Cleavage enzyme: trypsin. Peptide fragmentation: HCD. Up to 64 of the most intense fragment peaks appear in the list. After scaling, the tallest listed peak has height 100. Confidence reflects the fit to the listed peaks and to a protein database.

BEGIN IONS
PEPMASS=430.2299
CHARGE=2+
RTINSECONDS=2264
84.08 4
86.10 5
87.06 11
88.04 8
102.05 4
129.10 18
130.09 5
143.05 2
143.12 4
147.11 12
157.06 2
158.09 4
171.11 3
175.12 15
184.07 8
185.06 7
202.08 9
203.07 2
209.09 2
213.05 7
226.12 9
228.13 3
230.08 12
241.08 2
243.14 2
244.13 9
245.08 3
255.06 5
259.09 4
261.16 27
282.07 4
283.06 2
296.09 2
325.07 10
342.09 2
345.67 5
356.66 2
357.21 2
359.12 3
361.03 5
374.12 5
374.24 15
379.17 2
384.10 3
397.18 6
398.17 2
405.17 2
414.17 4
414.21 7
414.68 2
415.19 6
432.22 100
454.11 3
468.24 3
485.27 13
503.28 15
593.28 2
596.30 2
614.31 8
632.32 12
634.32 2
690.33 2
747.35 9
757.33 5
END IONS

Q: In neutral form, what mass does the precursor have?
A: Multiplying (m/z − 1.00728) by 2 gives a neutral mass of 858.445 Da.

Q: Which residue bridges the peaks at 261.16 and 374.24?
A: The residue mass of leucine or isoleucine (L/I) is 113.08, which matches the gap of 113.08.

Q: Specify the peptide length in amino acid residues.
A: 7 residues long.

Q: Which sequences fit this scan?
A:
1. QVEELNK 90%

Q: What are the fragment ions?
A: {"immonium K-NH3": 84.08, "immonium L/I": 86.10, "immonium N": 87.06, "immonium E": 102.05, "y1-H2O": 129.10, "y1-NH3": 130.09, "y1": 147.11, "b2": 228.13, "y2-H2O": 243.14, "y2-NH3": 244.13, "y2": 261.16, "y3-NH3": 357.21, "y3": 374.24, "y4-H2O": 485.27, "y4": 503.28, "y5-H2O": 614.31, "y5": 632.32}

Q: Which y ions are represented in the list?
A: y1, y2, y3, y4 and y5.

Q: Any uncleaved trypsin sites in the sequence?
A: It has none.

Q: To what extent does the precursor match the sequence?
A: m/z (calc) = 430.2296; error = +0.6 ppm.